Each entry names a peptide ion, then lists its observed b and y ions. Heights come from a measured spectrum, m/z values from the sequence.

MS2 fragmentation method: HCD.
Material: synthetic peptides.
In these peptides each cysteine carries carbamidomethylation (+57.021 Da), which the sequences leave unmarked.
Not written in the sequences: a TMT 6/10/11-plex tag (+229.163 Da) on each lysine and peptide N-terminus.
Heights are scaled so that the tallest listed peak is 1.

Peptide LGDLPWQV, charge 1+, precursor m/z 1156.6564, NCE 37
• 246.1448[0.020] [y2]
• 343.2543[0.070] [b1]
• 400.2757[0.050] [b2]
• 515.3027[1.000] [b3]
• 529.2769[0.020] [y4]
• 628.3867[0.150] [b4]
• 725.4395[0.050] [b5]
• 911.5188[0.020] [b6]

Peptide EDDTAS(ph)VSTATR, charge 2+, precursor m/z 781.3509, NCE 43
• 175.1190[0.940] [y1]
• 276.1666[0.170] [y2]
• 347.2037[0.200] [y3]
• 359.2128[0.300] [b1]
• 448.2514[0.120] [y4]
• 474.2397[0.540] [b2]
• 535.2834[0.180] [y5]
• 589.2667[1.000] [b3]
• 634.3519[0.120] [y6]
• 690.3144[0.410] [b4]
• 761.3515[0.250] [b5]

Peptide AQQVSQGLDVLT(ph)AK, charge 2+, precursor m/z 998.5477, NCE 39
• 301.2073[0.380] [b1]
• 376.2757[1.000] [y1]
• 429.2659[0.420] [b2]
• 447.3128[0.480] [y2]
• 557.3245[0.700] [b3]
• 656.3929[0.420] [b4]
• 871.4835[0.200] [b6]
• 928.5049[0.150] [b7]
• 1041.5890[0.110] [b8]
• 1156.6160[0.420] [b9]
• 1255.6843[0.080] [b10]

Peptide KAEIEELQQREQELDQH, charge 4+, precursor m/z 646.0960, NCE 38
• 156.0768[1.000] [y1]
• 284.1353[0.040] [y2]
• 294.2177[0.060] [b1^2+]
• 329.7362[0.050] [b2^2+]
• 394.2575[0.350] [b3^2+]
• 399.1623[0.030] [y3]
• 450.7996[0.110] [b4^2+]
• 512.2463[0.010] [y4]
• 515.3209[0.240] [b5^2+]
• 561.9980[0.040] [b10^3+]
• 579.8422[0.380] [b6^2+]
• 587.4281[0.030] [b1]
• 605.0122[0.030] [b11^3+]
• 636.3842[0.130] [b7^2+]
• 647.6984[0.090] [b12^3+]
• 690.7126[0.210] [b13^3+]
• 700.4135[0.080] [b8^2+]
• 728.4072[0.050] [b14^3+]
• 764.4427[0.030] [b9^2+]
• 766.7496[0.400] [b15^3+]
• 787.5078[0.030] [b3]
• 809.4358[0.030] [b16^3+]
• 900.5919[0.010] [b4]
• 907.0146[0.010] [b11^2+]
• 971.0439[0.020] [b12^2+]
• 1029.6345[0.020] [b5]
• 1035.5652[0.060] [b13^2+]
• 1149.6207[0.050] [b15^2+]
• 1158.6770[0.020] [b6]

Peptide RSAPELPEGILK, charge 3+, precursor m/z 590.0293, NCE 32
• 376.2757[0.583] [y1]
• 385.7216[1.000] [b5^2+]
• 442.2636[0.750] [b6^2+]
• 443.2840[0.833] [y6^2+]
• 489.3598[1.000] [y2]
• 490.7899[0.333] [b7^2+]
• 555.3113[0.583] [b8^2+]
• 583.8220[0.583] [b9^2+]
• 602.4438[0.167] [y3]
• 640.3640[0.333] [b10^2+]
• 659.4653[0.833] [y4]
• 696.9061[0.083] [b11^2+]
• 770.4358[0.667] [b5]
• 788.5079[0.333] [y5]
• 883.5199[0.667] [b6]
• 885.5607[0.750] [y6]
• 1166.6367[0.083] [b9]

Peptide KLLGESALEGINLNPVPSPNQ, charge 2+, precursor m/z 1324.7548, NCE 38
• 147.0764[0.040] [y1]
• 261.1194[0.150] [y2]
• 358.1721[1.000] [y3]
• 445.2041[0.140] [y4]
• 542.2569[0.440] [y5]
• 587.4281[0.150] [b1]
• 641.3253[0.020] [y6]
• 728.9424[0.340] [b10^2+]
• 738.3781[0.050] [y7]
• 785.4844[0.130] [b11^2+]
• 813.5963[0.110] [b3]
• 842.5059[0.270] [b12^2+]
• 870.6177[0.040] [b4]
• 899.0479[0.080] [b13^2+]
• 956.0694[0.080] [b14^2+]
• 999.6603[0.100] [b5]
• 1086.6923[0.060] [b6]
• 1157.7294[0.110] [b7]
• 1270.8135[0.100] [b8]
• 1399.8561[0.090] [b9]
• 1456.8776[0.080] [b10]
• 1569.9617[0.040] [b11]
• 1684.0045[0.030] [b12]
• 1797.0886[0.010] [b13]
• 1911.1316[0.020] [b14]

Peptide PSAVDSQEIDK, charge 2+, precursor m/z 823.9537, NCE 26
• 376.2757[0.820] [y1]
• 485.2921[0.140] [b3]
• 491.3027[0.140] [y2]
• 584.3605[0.200] [b4]
• 604.3867[0.150] [y3]
• 699.3875[0.820] [b5]
• 733.4293[0.080] [y4]
• 786.4195[0.090] [b6]
• 948.5200[0.820] [y6]
• 1043.5206[0.280] [b8]
• 1063.5469[0.310] [y7]
• 1156.6047[0.160] [b9]
• 1162.6154[0.230] [y8]
• 1233.6525[0.110] [y9]
• 1271.6317[1.000] [b10]

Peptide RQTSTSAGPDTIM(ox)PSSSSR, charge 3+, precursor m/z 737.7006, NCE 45
• 175.1190[0.340] [y1]
• 193.6393[0.040] [b1^2+]
• 262.1510[0.100] [y2]
• 308.1924[0.020] [b3^2+]
• 310.6536[0.050] [y6^2+]
• 349.1830[0.100] [y3]
• 351.7084[0.030] [b4^2+]
• 386.2713[0.140] [b1]
• 402.2323[0.080] [b5^2+]
• 436.2150[0.150] [y4]
• 445.7483[0.250] [b6^2+]
• 481.2668[0.160] [b7^2+]
• 509.7776[0.270] [b8^2+]
• 514.3299[0.030] [b2]
• 523.2471[0.220] [y5]
• 558.3040[0.060] [b9^2+]
• 615.8174[0.970] [b10^2+]
• 620.2998[1.000] [y6]
• 666.3412[0.150] [b11^2+]
• 702.4096[0.030] [b4]
• 722.8833[0.010] [b12^2+]
• 767.3352[0.090] [y7]
• 803.4573[0.050] [b5]
• 890.4893[0.140] [b6]
• 961.5264[0.130] [b7]
• 981.4670[0.020] [y9]
• 1018.5479[0.250] [b8]
• 1115.6007[0.030] [b9]
• 1230.6276[0.290] [b10]
• 1331.6753[0.030] [b11]

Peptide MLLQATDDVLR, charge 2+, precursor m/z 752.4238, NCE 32
• 175.1190[0.660] [y1]
• 288.2030[0.080] [y2]
• 361.2107[0.710] [b1]
• 387.2714[1.000] [y3]
• 474.2948[0.650] [b2]
• 502.2984[0.770] [y4]
• 587.3788[0.520] [b3]
• 617.3253[0.060] [y5]
• 715.4374[0.490] [b4]
• 718.3730[0.120] [y6]
• 786.4745[0.280] [b5]
• 789.4101[0.270] [y7]
• 887.5222[0.100] [b6]
• 917.4687[0.300] [y8]
• 1002.5491[0.420] [b7]
• 1030.5527[0.460] [y9]
• 1117.5760[0.840] [b8]
• 1143.6368[0.480] [y10]
• 1216.6445[0.230] [b9]
• 1329.7285[0.160] [b10]

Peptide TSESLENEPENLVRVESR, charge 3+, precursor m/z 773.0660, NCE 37
• 175.1190[0.260] [y1]
• 262.1510[1.000] [y2]
• 323.6852[0.020] [y5^2+]
• 331.2179[0.130] [b1]
• 373.2194[0.010] [y6^2+]
• 391.1936[0.060] [y3]
• 418.2499[0.060] [b2]
• 429.7614[0.020] [y7^2+]
• 486.7829[0.200] [y8^2+]
• 490.2620[0.080] [y4]
• 547.2925[0.150] [b3]
• 599.8306[0.430] [y10^2+]
• 634.3245[0.240] [b4]
• 664.3519[0.020] [y11^2+]
• 721.3734[0.060] [y12^2+]
• 745.4315[0.010] [y6]
• 747.4086[0.170] [b5]
• 785.8947[0.010] [y13^2+]
• 876.4512[0.160] [b6]
• 885.9527[0.030] [y15^2+]
• 914.4680[0.020] [b14^2+]
• 964.0021[0.010] [b15^2+]
• 990.4941[0.080] [b7]
• 993.9900[0.020] [y17^2+]
• 1028.5234[0.050] [b16^2+]
• 1072.0394[0.050] [b17^2+]
• 1119.5367[0.100] [b8]
• 1198.6538[0.020] [y10]